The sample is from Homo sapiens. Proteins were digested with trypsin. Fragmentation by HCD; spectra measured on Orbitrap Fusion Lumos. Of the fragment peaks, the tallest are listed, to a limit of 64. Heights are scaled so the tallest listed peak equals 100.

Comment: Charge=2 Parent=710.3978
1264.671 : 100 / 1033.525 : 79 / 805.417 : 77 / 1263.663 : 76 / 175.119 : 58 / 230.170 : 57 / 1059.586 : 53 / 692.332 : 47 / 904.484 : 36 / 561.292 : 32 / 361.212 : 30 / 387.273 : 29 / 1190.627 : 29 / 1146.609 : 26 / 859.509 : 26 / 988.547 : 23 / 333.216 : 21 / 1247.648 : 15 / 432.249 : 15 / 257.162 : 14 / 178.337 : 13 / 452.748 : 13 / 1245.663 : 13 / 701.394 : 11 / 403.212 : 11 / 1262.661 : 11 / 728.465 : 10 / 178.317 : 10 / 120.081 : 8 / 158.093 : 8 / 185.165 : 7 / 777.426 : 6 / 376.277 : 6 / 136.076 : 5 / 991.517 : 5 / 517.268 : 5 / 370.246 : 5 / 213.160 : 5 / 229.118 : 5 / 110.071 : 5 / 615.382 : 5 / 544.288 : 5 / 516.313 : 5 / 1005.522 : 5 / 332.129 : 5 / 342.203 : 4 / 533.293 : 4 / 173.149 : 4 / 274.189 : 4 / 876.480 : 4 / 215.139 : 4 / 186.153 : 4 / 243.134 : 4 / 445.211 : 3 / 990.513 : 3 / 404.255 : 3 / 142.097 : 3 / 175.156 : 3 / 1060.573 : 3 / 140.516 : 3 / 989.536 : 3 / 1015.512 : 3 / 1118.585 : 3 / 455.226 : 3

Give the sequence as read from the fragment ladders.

The 2+ precursor ion, m/z 710.3978, has neutral mass 1418.781 Da.

Here is the y series, read from the C-terminus and starting from water plus a proton (19.018):
y1 175.119: +156.101 = R
y2 274.189: +99.070 = V
y3 387.273: +113.084 = L/I
y4 516.313: +129.040 = E
y5 615.382: +99.069 = V
y6 728.465: +113.083 = L/I
y7 859.509: +131.044 = M
y8 988.547: +129.038 = E
y9 1059.586: +71.039 = A
Interval from the last y ion to the full peptide (MH+): 360.20 = M with the terminal +229.16

From a start of one proton (1.007), the b ions read from the N-terminal end:
b1 361.212: +360.205 = M with the terminal +229.16
b2 432.249: +71.037 = A
b3 561.292: +129.043 = E
b4 692.332: +131.040 = M
b5 805.417: +113.085 = L/I
b6 904.484: +99.067 = V
b7 1033.525: +129.041 = E
b8 1146.609: +113.084 = L/I
b9 1245.663: +99.054 = V
MH+ - H2O - last b ion: 156.11 = R

Spectrum assigned to (tmt)-MAEMLVELVR (calc. 1418.783 Da). These steps cannot tell L from I.

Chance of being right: 0.99
Interpreted peaks:
- y1-NH3, 158.093
- y1, 175.119
- int LV-CO, 185.165
- int LV, 213.160
- int EL-CO, 215.139
- int VE, 229.118
- whole tag, 230.170
- int EL, 243.134
- y2-NH3, 257.162
- y2, 274.189
- int AEM, 332.129
- a1, 333.216
- int LVE, 342.203
- b1, 361.212
- y3-NH3, 370.246
- y3, 387.273
- a2, 404.255
- b2, 432.249
- int AEML, 445.211
- y4, 516.313
- a3, 533.293
- b3, 561.292
- y5, 615.382
- b4, 692.332
- precursor-H2O^2, 701.394
- y6, 728.465
- b5, 805.417
- y7, 859.509
- b6, 904.484
- y8, 988.547
- b7-H2O, 1015.512
- b7, 1033.525
- y9, 1059.586
- b8, 1146.609
- b9, 1245.663